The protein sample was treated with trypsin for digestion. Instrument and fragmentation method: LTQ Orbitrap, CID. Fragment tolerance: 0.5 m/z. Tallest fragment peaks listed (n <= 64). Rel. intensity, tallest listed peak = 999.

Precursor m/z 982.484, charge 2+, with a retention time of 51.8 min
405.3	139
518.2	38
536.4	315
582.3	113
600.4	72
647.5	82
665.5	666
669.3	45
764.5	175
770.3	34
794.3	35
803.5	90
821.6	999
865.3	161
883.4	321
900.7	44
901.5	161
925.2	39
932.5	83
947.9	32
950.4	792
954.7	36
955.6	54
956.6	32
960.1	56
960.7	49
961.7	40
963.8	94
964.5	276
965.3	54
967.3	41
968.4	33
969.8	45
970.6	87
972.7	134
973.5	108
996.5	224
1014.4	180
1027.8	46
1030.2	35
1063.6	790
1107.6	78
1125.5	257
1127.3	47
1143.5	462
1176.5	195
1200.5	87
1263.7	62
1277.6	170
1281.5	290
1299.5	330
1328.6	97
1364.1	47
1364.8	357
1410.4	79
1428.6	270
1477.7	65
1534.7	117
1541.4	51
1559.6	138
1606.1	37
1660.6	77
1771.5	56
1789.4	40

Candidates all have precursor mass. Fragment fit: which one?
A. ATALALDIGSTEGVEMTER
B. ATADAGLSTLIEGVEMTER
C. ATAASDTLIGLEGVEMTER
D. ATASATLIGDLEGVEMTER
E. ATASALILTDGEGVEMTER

B
The matched b and y ions number 14 for A, 24 for B, 16 for C, 16 for D and 15 for E.

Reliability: almost certain, 99%
Ions assigned: 405.3 is y3, 518.2 is y4-H2O, 536.4 is y4, 582.3 is b7-H2O, 600.4 is b7, 665.5 is y5, 669.3 is b8-H2O, 764.5 is y6, 770.3 is b9-H2O, 803.5 is y15++ or y7-H2O, 821.6 is y7, 883.4 is b10-H2O, 901.5 is b10, 932.5 is y8-H2O, 950.4 is y8, 996.5 is b11-H2O, 1014.4 is b11, 1063.6 is y9, 1125.5 is b12-H2O, 1143.5 is b12, 1176.5 is y10, 1200.5 is b13, 1277.6 is y11, 1299.5 is b14, 1364.8 is y12, 1428.6 is b15, 1477.7 is y13, 1534.7 is y14, 1559.6 is b16